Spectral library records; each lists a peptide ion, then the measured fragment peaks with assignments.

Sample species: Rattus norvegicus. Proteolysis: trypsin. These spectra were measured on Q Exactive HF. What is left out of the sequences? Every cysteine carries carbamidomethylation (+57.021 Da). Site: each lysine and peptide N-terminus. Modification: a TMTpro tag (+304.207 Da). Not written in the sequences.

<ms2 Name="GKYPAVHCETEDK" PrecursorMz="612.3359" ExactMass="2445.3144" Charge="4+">
<productMz>2445.320 2427.309 2289.196 2285.184 2272.187 2267.171 2256.163 2216.159 2214.153 2197.142 2142.117 2136.078 2132.068 2125.046 2118.065 2113.047 2107.028 2061.039 2053.009 1996.010 1981.973 1880.984 1839.883 1834.870 1751.939 1733.929 1650.893 1622.898 1573.793 1559.884 1521.851 1495.775 1493.855 1490.747 1489.732 1430.841 1378.845 1366.819 1366.729 1363.760 1361.819 1333.824 1330.600 1321.638 1270.783 1224.760 1222.571 1205.696 1204.559 1200.682 1196.766 1173.687 1140.722 1125.692 1097.697 1093.622 1085.511 1079.536 1067.636 1067.502 1063.622 1062.432 1054.655 1041.644 1036.632 970.574 968.568 965.553 957.602 929.607 925.480 907.470 802.482 800.477 796.438 795.435 794.538 778.428 772.257 745.369 695.390 677.379 605.337 566.347 478.803 468.278 451.320 427.139 391.128 388.288 323.225 305.215 298.097 290.081 262.086 233.180 230.170 155.093 136.076 110.071</productMz>
<int>18 6 36 19 6 6 2 4 2 2 2 12 8 18 5 2 6 4 2 8 2 3 4 2 3 7 8 3 2 4 8 3 11 3 2 8 5 4 2 2 25 10 4 2 2 100 17 7 2 5 20 3 4 73 11 2 20 2 13 2 5 2 2 5 3 3 3 4 21 3 15 5 3 2 27 2 6 2 2 2 16 3 3 17 2 2 18 2 3 5 3 6 5 5 3 3 6 3 2 57</int>
<ann>"" "" "" "" "" "" "" "" "" "" "" "" "" "" "" "" "" "" "" "b12" "" "b11" "" "" "b10" "b10-H2O" "b9" "a9" "" "" "b8" "" "a8" "y10 isotope" "y10" "" "" "" "" "" "b7" "a7" "" "y8" "" "b6" "y7" "" "y7-H2O" "" "a6" "" "" "b5" "a5" "" "y6" "" "" "y6-H2O" "" "" "b4" "" "" "" "" "" "b3" "a3" "y5" "y5-H2O" "" "" "y4" "" "b2" "y4-H2O" "" "y10++" "y3" "y3-H2O" "" "y2" "" "" "y1" "internal HCE" "internal CET" "" "" "cleaved tag" "internal HC" "internal CE" "internal CE-CO" "" "" "" "immonium Y" "immonium H"</ann>
</ms2>
Chance of being right: 0.99

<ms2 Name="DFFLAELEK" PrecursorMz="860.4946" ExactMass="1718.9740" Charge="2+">
<productMz>2232.044 2215.034 2100.946 1997.969 1796.853 1719.982 1701.974 1588.839 1563.861 1558.845 1545.848 1541.832 1490.820 1487.814 1425.768 1415.777 1391.769 1333.698 1327.679 1312.691 1300.750 1287.682 1284.612 1269.671 1260.656 1183.648 1154.573 1153.679 1143.624 1140.626 1116.571 1113.549 1112.635 1098.557 1036.575 1032.557 1027.543 1006.612 999.558 939.496 935.519 919.470 898.501 893.527 878.460 870.505 827.463 822.490 808.454 806.385 804.480 799.468 774.423 747.423 738.407 728.430 714.379 695.369 693.447 686.384 685.422 667.397 661.353 644.466 620.321 614.383 580.363 567.310 566.346 562.354 539.315 531.381 508.341 451.320 440.283 420.242 418.299 388.288 348.257 323.225 314.170 305.215 274.188 253.093 248.194 233.180 232.177 232.112 230.170 204.087 185.092 183.149 179.170 175.119 173.150 159.092 138.055 136.076 120.081 110.071</productMz>
<int>1 2 2 2 1 100 4 2 69 48 8 4 5 4 1 5 2 2 2 2 10 2 2 15 1 1 1 6 2 18 2 2 2 1 2 1 35 13 3 2 1 4 25 23 2 2 30 15 4 7 3 6 2 2 1 1 32 3 17 10 2 3 1 2 2 2 13 15 1 2 4 2 2 27 1 25 2 6 4 4 1 11 1 1 2 5 3 2 15 2 1 1 2 2 2 2 3 4 6 12</int>
<ann>"" "" "" "" "" "parent" "" "" "" "" "" "" "" "" "" "" "" "" "" "" "y8" "" "" "b8" "" "" "" "y7" "" "b7" "" "" "a7" "" "" "" "b6" "y6" "" "" "" "" "b5" "y5" "" "a5" "b4" "y4" "" "" "y4-H2O" "a4" "" "" "" "" "b3" "" "y3" "a3" "" "" "" "" "" "" "y2" "b2" "" "y2-H2O" "a2" "" "" "y1" "" "b1" "" "" "" "" "internal LAE" "cleaved tag" "" "" "" "" "" "" "" "" "" "" "" "" "" "" "" "" "immonium F" ""</ann>
</ms2>
Chance of being right: 0.99

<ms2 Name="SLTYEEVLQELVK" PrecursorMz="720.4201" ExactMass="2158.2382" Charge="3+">
<productMz>1497.784 1239.680 1159.615 1158.613 1126.596 1108.587 1102.594 1098.602 1080.594 1058.606 1033.658 1027.527 1009.517 1002.522 999.533 975.532 920.574 903.549 902.563 898.485 880.474 870.489 840.462 839.459 792.516 782.437 774.505 769.442 756.458 751.432 741.448 711.400 693.389 663.473 655.411 606.379 598.389 588.368 562.353 550.389 505.331 487.322 470.262 451.320 450.317 422.156 404.145 394.161 392.247 388.289 371.193 354.167 353.182 341.219 323.225 305.215 293.113 259.093 258.108 242.150 241.082 240.098 233.180 230.170 230.114 225.123 215.139 213.160 201.123 185.165 136.076 120.081 110.071</productMz>
<int>8 12 2 1 44 3 3 4 1 1 3 100 5 9 6 1 9 6 4 49 3 2 10 9 18 3 3 35 6 13 2 3 1 25 7 30 3 8 1 51 8 1 1 63 1 4 1 1 4 3 8 4 1 1 1 4 6 9 9 7 5 2 2 4 2 2 2 2 1 2 24 5 1</int>
<ann>"" "b8" "" "" "b7" "b7-H2O" "" "a7" "" "" "y6" "b6" "b6-H2O" "" "a6" "" "y5" "y5-NH3" "y5-H2O" "b5" "b5-H2O" "a5" "" "" "y4" "" "y4-H2O" "b4" "" "b4-H2O" "a4" "" "" "y3" "" "b3" "" "b3-H2O" "" "y2" "b2" "b2-H2O" "internal EVLQ" "y1" "" "internal YEE" "internal YEE-H2O" "internal TYE" "b1" "" "internal LQE" "" "internal LQE-H2O" "internal VLQ" "" "cleaved tag" "internal YE" "internal EE" "internal QE" "internal LQ" "internal EE-H2O" "internal QE-H2O" "" "" "internal QE-CO" "" "internal LT" "internal VL" "" "internal VL-CO" "immonium Y" "" ""</ann>
</ms2>
Chance of being right: 0.99

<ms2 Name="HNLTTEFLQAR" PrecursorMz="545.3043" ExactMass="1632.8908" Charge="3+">
<productMz>1266.725 1192.633 1175.611 1088.575 1078.590 1060.578 1000.539 982.527 975.489 965.505 947.493 929.484 921.479 903.465 871.495 864.457 847.432 846.447 820.431 818.448 770.448 763.410 752.438 745.398 735.411 725.424 669.401 641.406 635.371 624.379 617.340 556.317 555.312 528.322 487.299 479.214 470.273 459.300 451.320 442.273 441.269 440.283 427.246 418.732 418.241 414.279 389.219 378.167 374.215 357.189 354.214 340.162 339.178 332.146 323.225 314.135 305.215 278.159 277.119 269.657 249.124 246.156 242.150 233.165 231.098 230.170 230.154 229.130 228.134 221.640 221.139 207.643 207.141 203.103 200.139 185.092 183.113 175.119 158.092 136.076 120.081 110.071</productMz>
<int>26 3 1 2 7 1 3 3 2 48 4 5 5 2 1 50 1 2 4 2 4 26 11 5 6 4 17 19 5 10 2 100 1 9 13 1 2 2 3 45 2 1 3 1 4 8 2 3 7 4 2 2 2 1 1 2 5 5 2 1 1 4 2 2 3 1 2 1 1 26 1 16 1 3 4 3 1 11 3 2 6 8</int>
<ann>"" "y10" "y10-NH3" "" "y9" "y9-H2O" "b6" "b6-H2O" "" "y8" "y8-H2O" "" "" "" "b5" "y7" "y7-NH3" "y7-H2O" "" "" "b4" "y6" "b4-H2O" "y6-H2O" "" "" "b3" "a3" "" "" "y5-NH3" "b2" "" "a2" "y4" "internal TTEF" "y4-NH3" "" "" "b1" "" "" "b5-H2O++" "" "" "a1" "internal FLQ" "internal TEF" "y3" "y3-NH3" "" "" "" "internal TTE" "" "internal TTE-H2O" "cleaved tag" "" "internal EF" "b2-H2O++" "internal EF-CO" "y2" "internal LQ" "" "internal TE" "" "" "y2-NH3" "internal NL" "b1++" "" "" "" "internal TT" "internal NL-CO" "internal TT-H2O" "" "y1" "y1-NH3" "" "immonium F" "immonium H"</ann>
</ms2>
Chance of being right: 0.99